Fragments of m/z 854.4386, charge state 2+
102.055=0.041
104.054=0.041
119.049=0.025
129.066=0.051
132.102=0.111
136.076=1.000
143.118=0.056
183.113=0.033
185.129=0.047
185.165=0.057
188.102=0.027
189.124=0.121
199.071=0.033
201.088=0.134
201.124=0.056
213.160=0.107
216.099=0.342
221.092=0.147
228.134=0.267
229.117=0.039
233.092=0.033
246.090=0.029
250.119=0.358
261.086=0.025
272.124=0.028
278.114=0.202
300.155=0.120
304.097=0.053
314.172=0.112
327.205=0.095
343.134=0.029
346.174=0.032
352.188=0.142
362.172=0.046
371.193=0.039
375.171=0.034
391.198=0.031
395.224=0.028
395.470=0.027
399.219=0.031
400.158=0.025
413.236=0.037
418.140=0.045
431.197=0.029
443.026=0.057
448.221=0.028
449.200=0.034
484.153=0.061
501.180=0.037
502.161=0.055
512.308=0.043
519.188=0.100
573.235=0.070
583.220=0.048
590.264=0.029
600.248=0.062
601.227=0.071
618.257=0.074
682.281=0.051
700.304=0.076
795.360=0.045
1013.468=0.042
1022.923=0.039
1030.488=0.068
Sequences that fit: {"TNMGDVVLAEVLNYGL": 0.90}
Modifications: none; Elemental formula: C75H122N18O25S; Theoretical neutral mass: 1706.8549 Da; Share of listed intensity explained: 83%; Bonds covered: 7 of 15; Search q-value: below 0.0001; Neutral mass: 1706.863 Da
Peak assignments: 102.055 immonium E, 104.054 immonium M, 132.102 y1+, 136.076 immonium Y, 185.129 int. LA, 185.165 int. VL-CO, 188.102 a2+, 189.124 y2+, 199.071 b2-NH3+, 201.088 int. AE, 201.124 int. EV-CO, 213.160 int. VL, 216.099 b2+, 221.092 int. YG, 228.134 int. LN, 229.117 int. EV, 246.090 int. NM, 250.119 int. NY-CO, 272.124 int. GDV, 278.114 int. NY, 300.155 int. AEV, 304.097 int. MGD, 314.172 int. DVV, 327.205 int. VLN, 352.188 y3+, 371.193 int. GDVV, 391.198 int. LNY, 418.140 int. NMGD, 448.221 y4-H2O+, 449.200 y4-NH3+, 501.180 b5-H2O+, 502.161 b5-NH3+, 519.188 b5+, 590.264 a6+, 600.248 b6-H2O+, 601.227 b6-NH3+, 618.257 b6+, 700.304 b7-NH3+, 1013.468 b10-NH3+, 1030.488 b10+

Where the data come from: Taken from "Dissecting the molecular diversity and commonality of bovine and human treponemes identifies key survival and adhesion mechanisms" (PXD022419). Sample conditions: material: cell pellet. Digestion was done with trypsin. Data acquired on Q Exactive.